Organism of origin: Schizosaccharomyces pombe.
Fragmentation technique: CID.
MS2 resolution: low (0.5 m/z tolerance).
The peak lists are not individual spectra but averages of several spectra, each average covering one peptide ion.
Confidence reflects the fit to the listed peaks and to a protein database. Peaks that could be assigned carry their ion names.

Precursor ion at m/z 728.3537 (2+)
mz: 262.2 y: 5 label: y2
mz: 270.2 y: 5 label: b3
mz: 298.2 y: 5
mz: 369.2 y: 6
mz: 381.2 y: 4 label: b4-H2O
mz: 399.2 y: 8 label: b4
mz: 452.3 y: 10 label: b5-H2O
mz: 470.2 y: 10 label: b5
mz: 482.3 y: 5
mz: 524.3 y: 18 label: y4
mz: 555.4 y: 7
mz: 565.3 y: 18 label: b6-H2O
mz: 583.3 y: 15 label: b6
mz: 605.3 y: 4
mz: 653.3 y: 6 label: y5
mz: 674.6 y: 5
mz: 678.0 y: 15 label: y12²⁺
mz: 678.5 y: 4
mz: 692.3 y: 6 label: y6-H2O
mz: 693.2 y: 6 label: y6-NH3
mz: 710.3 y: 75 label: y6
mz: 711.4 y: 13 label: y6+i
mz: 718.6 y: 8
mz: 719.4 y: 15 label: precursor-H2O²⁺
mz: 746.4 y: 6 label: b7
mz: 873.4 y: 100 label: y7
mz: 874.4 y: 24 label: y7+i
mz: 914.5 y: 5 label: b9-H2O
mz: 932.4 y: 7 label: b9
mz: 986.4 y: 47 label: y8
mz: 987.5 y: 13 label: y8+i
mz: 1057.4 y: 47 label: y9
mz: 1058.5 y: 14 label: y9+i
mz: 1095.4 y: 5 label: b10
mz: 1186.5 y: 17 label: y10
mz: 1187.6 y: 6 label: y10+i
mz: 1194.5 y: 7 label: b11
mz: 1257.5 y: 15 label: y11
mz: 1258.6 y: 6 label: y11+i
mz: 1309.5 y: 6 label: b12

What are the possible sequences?
TPAEAIYGEYVDK
Confidence in the match: 99%